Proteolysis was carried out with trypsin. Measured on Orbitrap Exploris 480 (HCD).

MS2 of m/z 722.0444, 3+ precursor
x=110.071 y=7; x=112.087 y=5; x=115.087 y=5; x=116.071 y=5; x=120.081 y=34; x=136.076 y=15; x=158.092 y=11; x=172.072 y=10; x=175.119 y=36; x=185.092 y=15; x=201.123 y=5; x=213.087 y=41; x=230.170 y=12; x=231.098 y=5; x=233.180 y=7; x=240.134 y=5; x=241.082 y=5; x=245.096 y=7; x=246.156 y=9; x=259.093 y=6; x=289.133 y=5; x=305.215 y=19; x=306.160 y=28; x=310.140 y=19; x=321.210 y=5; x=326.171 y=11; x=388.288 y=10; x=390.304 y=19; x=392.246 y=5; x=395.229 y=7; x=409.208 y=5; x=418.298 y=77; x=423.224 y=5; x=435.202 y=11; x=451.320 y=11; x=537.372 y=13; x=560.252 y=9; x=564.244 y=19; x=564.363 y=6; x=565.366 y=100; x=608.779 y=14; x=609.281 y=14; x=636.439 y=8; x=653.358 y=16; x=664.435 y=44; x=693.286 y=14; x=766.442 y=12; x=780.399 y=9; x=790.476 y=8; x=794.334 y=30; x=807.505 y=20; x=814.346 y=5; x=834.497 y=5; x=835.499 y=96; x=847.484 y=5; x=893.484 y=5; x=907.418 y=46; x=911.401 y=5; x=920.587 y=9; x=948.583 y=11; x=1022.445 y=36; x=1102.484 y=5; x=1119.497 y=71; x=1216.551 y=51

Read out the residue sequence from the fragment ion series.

For precursor m/z 722.0444 and charge 3+: neutral mass 2163.111 Da.

With water plus a proton (19.018) as the starting point, the y ladder from the C-terminus reads:
y1 175.119: +156.101 = R
y2 306.160: +131.041 = M
y3 435.202: +129.042 = E
y4 564.244: +129.042 = E
y5 693.286: +129.042 = E
y6 794.334: +101.048 = T
y7 907.418: +113.084 = L/I
y8 1022.445: +115.027 = D
y9 1119.497: +97.052 = P
y10 1216.551: +97.054 = P
Remainder from the last y ion to MH+: 947.57 = a gap that this step does not resolve

b ions, from the N-terminus, starting at a proton (1.007):
b1 418.298: +417.291 = L/I with the terminal +304.21
b2 565.366: +147.068 = F
b3 664.435: +99.069 = V
b5 835.499: +171.064 = a gap that could be G + N
b6 948.583: +113.084 = L/I

The steps fix [TMTpro]-LFV[171.064]LPPDLTEEEMR, where a mass stands for residues that they leave open. Each L may be isoleucine.

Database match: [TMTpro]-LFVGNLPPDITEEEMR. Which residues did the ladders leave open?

The gap of 171.064 is GN, calculated 171.064.
Calculated mass 2163.121 Da; observed 2163.111 Da.

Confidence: very strong, 99%
Peak labels: 175.119 -> y1 | 306.160 -> y2 | 435.202 -> y3 | 564.244 -> y4 | 693.286 -> y5 | 794.334 -> y6 | 907.418 -> y7 | 1022.445 -> y8 | 1119.497 -> y9 | 560.252 -> y9^2+ | 1216.551 -> y10 | 608.779 -> y10^2+ | 418.298 -> b1 | 565.366 -> b2 | 664.435 -> b3 | 835.499 -> b5 | 948.583 -> b6 | 158.092 -> y1-NH3 | 289.133 -> y2-NH3 | 390.304 -> a1 | 537.372 -> a2 | 636.439 -> a3 | 807.505 -> a5 | 920.587 -> a6 | 172.072 -> internal GN | 185.092 -> internal PD-CO | 213.087 -> internal PD | 231.098 -> internal TE | 241.082 -> internal EE-H2O | 259.093 -> internal EE | 310.140 -> internal PPD | 326.171 -> internal PDI | 423.224 -> internal LPPD | 112.087 -> R-NH3 immonium | 120.081 -> F immonium | 305.215 -> cleaved tag | 609.281 -> y10^2+ 13C